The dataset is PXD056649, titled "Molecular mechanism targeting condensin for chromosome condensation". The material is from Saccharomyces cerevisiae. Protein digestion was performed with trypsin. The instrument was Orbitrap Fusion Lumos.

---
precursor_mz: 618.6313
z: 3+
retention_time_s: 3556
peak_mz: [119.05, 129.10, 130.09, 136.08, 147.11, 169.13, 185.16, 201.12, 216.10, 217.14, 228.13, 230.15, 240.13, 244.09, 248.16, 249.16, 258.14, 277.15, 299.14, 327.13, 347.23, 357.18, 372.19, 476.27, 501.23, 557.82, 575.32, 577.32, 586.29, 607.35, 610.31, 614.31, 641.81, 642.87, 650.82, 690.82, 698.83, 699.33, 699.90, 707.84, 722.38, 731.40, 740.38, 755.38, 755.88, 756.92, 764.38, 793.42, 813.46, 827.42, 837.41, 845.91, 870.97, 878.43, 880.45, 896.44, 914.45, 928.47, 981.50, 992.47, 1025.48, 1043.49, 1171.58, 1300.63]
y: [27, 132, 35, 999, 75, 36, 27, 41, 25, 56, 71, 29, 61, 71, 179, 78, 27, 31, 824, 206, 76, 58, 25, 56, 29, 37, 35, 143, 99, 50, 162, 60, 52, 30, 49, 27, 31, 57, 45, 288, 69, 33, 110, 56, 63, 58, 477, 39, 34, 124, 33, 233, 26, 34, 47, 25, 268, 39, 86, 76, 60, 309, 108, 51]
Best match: YYINEKESSYTEVTK, 99%
Chemical formula: C83H124N18O30 | Calculated monoisotopic mass: 1852.8731 Da | Share of listed intensity explained: 84% | Cleavages seen: 14 of 14 | From protein: Structural maintenance of chromosomes protein 4 (SMC4, Q12267) | Residues whose order the peaks leave open: none
Assigned peaks: 147.11 [y1] | 248.16 [y2] | 347.23 [y3] | 476.27 [y4] | 577.32 [y5] | 740.38 [y6] | 827.42 [y7] | 914.45 [y8] | 1043.49 [y9] | 1171.58 [y10] | 586.29 [y10^2+] | 1300.63 [y11] | 650.82 [y11^2+] | 707.84 [y12^2+] | 764.38 [y13^2+] | 845.91 [y14^2+] | 327.13 [b2] | 129.10 [y1-H2O] | 130.09 [y1-NH3] | 230.15 [y2-H2O] | 896.44 [y8-H2O] | 1025.48 [y9-H2O] | 641.81 [y11-H2O^2+] | 698.83 [y12-H2O^2+] | 699.33 [y12-NH3^2+] | 755.38 [y13-H2O^2+] | 837.41 [y14-NH3^2+] | 299.14 [a2] | 201.12 [int(VT)] | 216.10 [int(NE-CO)] | 228.13 [int(IN)] | 240.13 [int(EK-H2O)] | 244.09 [int(NE)] | 249.16 [int(YI-CO)] | 258.14 [int(EK)] | 277.15 [int(YI)] | 357.18 [int(INE)] | 372.19 [int(NEK)] | 501.23 [int(NEKE)] | 136.08 [Imm-Y] | 755.88 [y13-H2O^2+ M+1]